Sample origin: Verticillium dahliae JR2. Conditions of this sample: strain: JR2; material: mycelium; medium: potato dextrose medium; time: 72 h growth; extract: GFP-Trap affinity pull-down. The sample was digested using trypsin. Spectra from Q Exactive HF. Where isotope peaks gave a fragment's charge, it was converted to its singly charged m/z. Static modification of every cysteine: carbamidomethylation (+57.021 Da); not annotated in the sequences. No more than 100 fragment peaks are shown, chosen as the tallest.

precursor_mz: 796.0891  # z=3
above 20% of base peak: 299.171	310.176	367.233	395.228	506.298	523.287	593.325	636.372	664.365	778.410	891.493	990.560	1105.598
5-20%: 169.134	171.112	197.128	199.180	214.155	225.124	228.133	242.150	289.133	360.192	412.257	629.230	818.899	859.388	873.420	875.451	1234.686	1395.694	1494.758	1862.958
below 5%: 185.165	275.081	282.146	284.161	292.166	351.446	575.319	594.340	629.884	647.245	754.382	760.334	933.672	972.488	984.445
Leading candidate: QRPIPADTTRNSLASNGSLPYK - tentative, 60%; other - tentative, 40%
Observed mass: 2385.245 Da
Interpreted peaks: 292.17 [y2-H2O], 310.18 [y2], 575.32 [b5-NH3], 664.37 [y6], 778.41 [b7]